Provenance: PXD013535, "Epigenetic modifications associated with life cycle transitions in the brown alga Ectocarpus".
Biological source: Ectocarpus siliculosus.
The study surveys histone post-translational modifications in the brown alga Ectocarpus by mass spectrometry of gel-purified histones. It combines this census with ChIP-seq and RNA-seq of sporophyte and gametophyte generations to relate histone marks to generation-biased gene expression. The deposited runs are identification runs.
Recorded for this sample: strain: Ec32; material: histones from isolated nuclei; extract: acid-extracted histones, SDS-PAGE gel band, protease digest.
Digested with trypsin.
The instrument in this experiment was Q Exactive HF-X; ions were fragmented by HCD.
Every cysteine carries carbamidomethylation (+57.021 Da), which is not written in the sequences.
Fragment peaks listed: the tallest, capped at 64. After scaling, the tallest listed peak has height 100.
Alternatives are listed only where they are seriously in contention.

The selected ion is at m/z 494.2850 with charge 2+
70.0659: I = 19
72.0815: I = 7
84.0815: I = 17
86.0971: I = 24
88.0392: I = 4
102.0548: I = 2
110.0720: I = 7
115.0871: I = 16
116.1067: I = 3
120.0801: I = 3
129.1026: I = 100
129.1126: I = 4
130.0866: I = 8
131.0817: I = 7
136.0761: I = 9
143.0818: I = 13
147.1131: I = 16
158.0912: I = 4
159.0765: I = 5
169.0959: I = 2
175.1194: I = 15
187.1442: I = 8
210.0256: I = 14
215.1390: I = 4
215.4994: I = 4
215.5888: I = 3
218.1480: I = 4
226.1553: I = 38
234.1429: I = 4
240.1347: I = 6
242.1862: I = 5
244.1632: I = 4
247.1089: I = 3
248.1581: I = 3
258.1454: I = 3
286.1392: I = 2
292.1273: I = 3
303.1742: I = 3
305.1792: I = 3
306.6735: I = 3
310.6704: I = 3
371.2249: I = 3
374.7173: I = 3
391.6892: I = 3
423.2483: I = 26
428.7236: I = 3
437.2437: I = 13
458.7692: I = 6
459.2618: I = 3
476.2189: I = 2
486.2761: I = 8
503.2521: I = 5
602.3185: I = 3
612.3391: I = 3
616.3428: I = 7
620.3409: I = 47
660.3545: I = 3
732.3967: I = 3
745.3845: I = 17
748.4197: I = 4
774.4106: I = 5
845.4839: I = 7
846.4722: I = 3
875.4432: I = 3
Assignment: AAPKPFASAK (99%)
Monoisotopic mass: 986.5549 Da
Precursor error: +0.5 ppm
Share of listed intensity explained: 52%
Backbone bonds with an ion: 8 of 9
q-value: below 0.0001
Protein match: C-CAP/cofactor C-like domain-containing protein (Esi_0124_0040, D7FIY2)
Position in protein: 264-273
Protein's organism: Ectocarpus siliculosus
Fragment ions:
70.0659: I = 19 (imm(P))
72.0815: I = 7 (?)
84.0815: I = 17 (imm(K-NH3))
86.0971: I = 24 (?)
88.0392: I = 4 (?)
102.0548: I = 2 (?)
110.0720: I = 7 (?)
115.0871: I = 16 (a2)
116.1067: I = 3 (?)
120.0801: I = 3 (imm(F))
129.1026: I = 100 (y1-H2O)
129.1126: I = 4 (?)
130.0866: I = 8 (y1-NH3)
131.0817: I = 7 (?)
136.0761: I = 9 (?)
143.0818: I = 13 (b2)
147.1131: I = 16 (y1)
158.0912: I = 4 (?)
159.0765: I = 5 (?)
169.0959: I = 2 (?)
175.1194: I = 15 (?)
187.1442: I = 8 (?)
210.0256: I = 14 (?)
215.1390: I = 4 (?)
215.4994: I = 4 (?)
215.5888: I = 3 (?)
218.1480: I = 4 (y2)
226.1553: I = 38 (?)
234.1429: I = 4 (?)
240.1347: I = 6 (b3)
242.1862: I = 5 (?)
244.1632: I = 4 (?)
247.1089: I = 3 (?)
248.1581: I = 3 (?)
258.1454: I = 3 (?)
286.1392: I = 2 (?)
292.1273: I = 3 (?)
303.1742: I = 3 (?)
305.1792: I = 3 (y3)
306.6735: I = 3 (b6²⁺)
310.6704: I = 3 (y6²⁺)
371.2249: I = 3 (?)
374.7173: I = 3 (y7²⁺)
391.6892: I = 3 (?)
423.2483: I = 26 (y8²⁺)
428.7236: I = 3 (?)
437.2437: I = 13 (?)
458.7692: I = 6 (y9²⁺)
459.2618: I = 3 (?)
476.2189: I = 2 (?)
486.2761: I = 8 (?)
503.2521: I = 5 (?)
602.3185: I = 3 (y6-H2O)
612.3391: I = 3 (b6)
616.3428: I = 7 (?)
620.3409: I = 47 (y6)
660.3545: I = 3 (?)
732.3967: I = 3 (?)
745.3845: I = 17 (?)
748.4197: I = 4 (?)
774.4106: I = 5 (?)
845.4839: I = 7 (y8)
846.4722: I = 3 (?)
875.4432: I = 3 (?)
Further peaks fit a co-eluting peptide: IKELAEGAR, charge 2, m/z 493.79; its peaks: y1 175.1194, b2 242.1862, y3 303.1742, b3 371.2249, y5 503.2521, y6 616.3428, y7 745.3845